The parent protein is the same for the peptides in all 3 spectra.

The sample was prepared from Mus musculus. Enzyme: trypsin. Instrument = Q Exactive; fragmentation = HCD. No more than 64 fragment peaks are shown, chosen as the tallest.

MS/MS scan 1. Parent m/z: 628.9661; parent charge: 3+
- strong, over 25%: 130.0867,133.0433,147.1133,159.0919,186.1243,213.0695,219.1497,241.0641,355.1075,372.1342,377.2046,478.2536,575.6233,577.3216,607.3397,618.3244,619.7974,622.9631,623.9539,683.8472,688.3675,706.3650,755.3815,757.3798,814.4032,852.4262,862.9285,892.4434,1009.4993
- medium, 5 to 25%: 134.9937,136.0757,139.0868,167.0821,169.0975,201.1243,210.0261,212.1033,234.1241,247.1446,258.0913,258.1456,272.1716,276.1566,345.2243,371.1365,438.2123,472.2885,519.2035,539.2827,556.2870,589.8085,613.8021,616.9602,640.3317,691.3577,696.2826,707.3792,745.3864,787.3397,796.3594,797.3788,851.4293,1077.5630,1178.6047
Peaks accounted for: y1+ = 147.11, y2+ = 276.16, y3+ = 377.20, y4+ = 478.25, y5+ = 577.32, y6+ = 706.37, y7+ = 892.44, y9+ = 1077.56, y9++ = 539.28, y10+ = 1178.60, y10++ = 589.81, y11++ = 640.33, y12++ = 683.85, y13++ = 757.38, y14++ = 814.40, y15++ = 862.93, y15+++ = 575.62, b2+ = 258.09, b3+ = 372.13, b4+ = 519.20, y1-NH3+ = 130.09, y2-H2O+ = 258.15, y7-NH3++ = 438.21, b3-NH3+ = 355.11, b14-H2O++ = 796.36, a1+ = 133.04, parent-H2O+++ = 622.96, internal GK = 186.12, internal VT = 201.12, internal PN = 212.10, Imm-W = 159.09
Peptide candidates:
#1 C[+57.0215]PNFSTTGKWEVTTEK [firm]

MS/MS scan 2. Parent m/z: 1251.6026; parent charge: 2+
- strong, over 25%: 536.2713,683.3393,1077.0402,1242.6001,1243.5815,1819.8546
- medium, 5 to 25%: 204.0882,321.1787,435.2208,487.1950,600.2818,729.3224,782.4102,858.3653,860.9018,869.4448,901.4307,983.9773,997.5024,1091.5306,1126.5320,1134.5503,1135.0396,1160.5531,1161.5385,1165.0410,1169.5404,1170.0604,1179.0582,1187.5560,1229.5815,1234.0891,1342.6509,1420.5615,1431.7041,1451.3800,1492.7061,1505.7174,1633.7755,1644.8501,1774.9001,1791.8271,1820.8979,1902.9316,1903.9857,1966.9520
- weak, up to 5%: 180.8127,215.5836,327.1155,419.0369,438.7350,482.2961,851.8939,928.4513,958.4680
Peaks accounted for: y3+ = 321.18, y4+ = 435.22, y5+ = 536.27, y6+ = 683.34, y7+ = 782.41, y8+ = 869.44, y9+ = 997.50, y10+ = 1160.55, y13+ = 1431.70, y15+ = 1644.85, y17+ = 1902.93, y19++ = 1077.04, y20++ = 1134.55, b4+ = 487.20, b5+ = 600.28, b6+ = 729.32, b7+ = 858.37, b11+ = 1229.58, b12+ = 1342.65, b13+ = 1505.72, b14+ = 1633.78, b15++ = 860.90, b16+ = 1819.85, b17+ = 1966.95, b17++ = 983.98, b19++ = 1091.53, b20++ = 1135.04, b15-H2O++ = 851.89, b16-H2O++ = 901.43, b20-NH3++ = 1126.53, b21-H2O++ = 1169.54, b21-NH3++ = 1170.06, parent-H2O++ = 1242.60
Peptide candidates:
#1 FSDHIEEGRASIYQSVFTNSSK [firm]

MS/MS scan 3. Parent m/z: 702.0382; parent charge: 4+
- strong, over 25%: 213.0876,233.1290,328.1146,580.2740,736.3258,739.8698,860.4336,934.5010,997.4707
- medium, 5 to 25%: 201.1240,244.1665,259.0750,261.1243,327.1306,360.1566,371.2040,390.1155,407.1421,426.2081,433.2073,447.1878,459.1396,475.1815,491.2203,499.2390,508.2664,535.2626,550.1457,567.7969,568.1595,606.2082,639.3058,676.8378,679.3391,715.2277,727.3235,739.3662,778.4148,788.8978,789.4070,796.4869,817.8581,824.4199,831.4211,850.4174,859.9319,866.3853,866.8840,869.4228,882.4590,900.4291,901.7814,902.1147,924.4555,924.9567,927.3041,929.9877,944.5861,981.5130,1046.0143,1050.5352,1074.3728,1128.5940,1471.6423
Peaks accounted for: y3+ = 371.20, y4+ = 508.27, y5+ = 639.31, y8+ = 997.47, y8++ = 499.24, y12+ = 1471.64, y12++ = 736.33, y12+++ = 491.22, y13++ = 817.86, y14++ = 866.39, b4+ = 568.16, b5+ = 715.23, b7+ = 927.30, b8+ = 1074.37, y12-H2O++ = 727.32, b2-CH4SO+ = 213.09, b2-H2O+ = 259.08, b3-H2O+ = 390.12, b4-H2O+ = 550.15, internal PDD = 328.11, internal FPD = 360.16, internal PDDF = 475.18, y14++ iso1 = 866.88
Peptide candidates:
#1 EM[+15.9949]MC[+57.0215]FPDFPYPDDFPNFMHHSK [good]
#2 EMM[+15.9949]C[+57.0215]FPDFPYPDDFPNFMHHSK [speculative]
The doubt is over which residue is modified.

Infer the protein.
Flavin-containing monooxygenase 3 (Fmo3, P97501).

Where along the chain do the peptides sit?
FSDHIEEGRASIYQSVFTNSSK (43-64), EMMCFPDFPYPDDFPNFMHHSK (65-86), CPNFSTTGKWEVTTEK (116-131).

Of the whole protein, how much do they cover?
60 of 534 amino acid residues (11%).